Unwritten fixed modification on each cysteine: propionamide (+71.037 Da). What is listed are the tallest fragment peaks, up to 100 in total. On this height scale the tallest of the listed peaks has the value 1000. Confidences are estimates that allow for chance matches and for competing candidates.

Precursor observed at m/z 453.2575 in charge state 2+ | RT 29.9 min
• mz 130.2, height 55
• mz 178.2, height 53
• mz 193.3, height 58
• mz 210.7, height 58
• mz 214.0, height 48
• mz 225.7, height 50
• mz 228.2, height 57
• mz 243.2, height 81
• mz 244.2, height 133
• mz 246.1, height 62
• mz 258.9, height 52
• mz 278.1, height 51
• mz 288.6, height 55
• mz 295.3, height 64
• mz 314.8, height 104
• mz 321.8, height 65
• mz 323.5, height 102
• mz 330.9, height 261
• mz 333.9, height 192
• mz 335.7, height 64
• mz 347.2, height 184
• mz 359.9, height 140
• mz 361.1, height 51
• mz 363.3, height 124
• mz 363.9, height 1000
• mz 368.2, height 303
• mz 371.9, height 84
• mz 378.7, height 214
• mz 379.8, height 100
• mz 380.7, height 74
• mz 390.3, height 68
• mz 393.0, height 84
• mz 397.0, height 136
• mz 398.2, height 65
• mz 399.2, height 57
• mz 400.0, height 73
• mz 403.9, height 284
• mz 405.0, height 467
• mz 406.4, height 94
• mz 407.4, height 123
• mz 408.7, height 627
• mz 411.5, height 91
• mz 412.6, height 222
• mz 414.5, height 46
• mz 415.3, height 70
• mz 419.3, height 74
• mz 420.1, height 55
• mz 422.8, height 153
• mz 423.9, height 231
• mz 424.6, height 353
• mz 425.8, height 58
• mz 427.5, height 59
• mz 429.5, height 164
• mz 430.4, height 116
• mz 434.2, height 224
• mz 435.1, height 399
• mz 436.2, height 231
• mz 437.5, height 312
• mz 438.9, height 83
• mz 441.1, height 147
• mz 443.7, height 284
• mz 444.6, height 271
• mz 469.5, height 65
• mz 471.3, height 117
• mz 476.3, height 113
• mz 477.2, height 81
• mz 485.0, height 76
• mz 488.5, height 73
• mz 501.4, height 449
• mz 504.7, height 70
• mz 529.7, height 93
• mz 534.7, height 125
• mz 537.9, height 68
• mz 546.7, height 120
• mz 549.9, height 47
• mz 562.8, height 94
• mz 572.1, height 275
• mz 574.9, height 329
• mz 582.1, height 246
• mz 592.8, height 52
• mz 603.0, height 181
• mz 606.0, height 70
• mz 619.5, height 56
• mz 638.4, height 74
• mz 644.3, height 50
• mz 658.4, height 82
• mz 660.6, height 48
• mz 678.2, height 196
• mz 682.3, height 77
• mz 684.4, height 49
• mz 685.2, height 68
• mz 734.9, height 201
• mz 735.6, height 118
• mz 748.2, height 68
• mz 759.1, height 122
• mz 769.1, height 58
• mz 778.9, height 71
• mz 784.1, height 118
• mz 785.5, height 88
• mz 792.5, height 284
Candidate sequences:
- LGYAAVSPK (confidence 0.99)
Elemental formula: C42H68N10O12
Calculated monoisotopic mass: 904.5018 Da
Precursor mass error: -1.5 ppm
Matched intensity: 17%
Backbone bonds with an ion: 5 of 8
Organism: Desulfovibrio falkowii
Residues the ladder does not order: L1-G2, A5-V6, S7-P8
Marked peaks:
* 405.0 = b4
* 501.4 = y5
* 574.9 = b6
* 368.2 = y7 2+
* 572.1 = y6
* 330.9 = y3
* 333.9 = b3
* 759.1 = b8

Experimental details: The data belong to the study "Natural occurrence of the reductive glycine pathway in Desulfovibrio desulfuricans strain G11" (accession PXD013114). This one is from Desulfovibrio falkowii. Conditions of this sample: strain: G11 (DSM 7057); material: cells; medium: heterotrophic (acetate/H2/CO2/sulphate); time: late exponential phase. enzyme=trypsin. Run on LTQ Orbitrap, fragmented with CID. Fragment masses are of low resolution, good to about 0.5 m/z.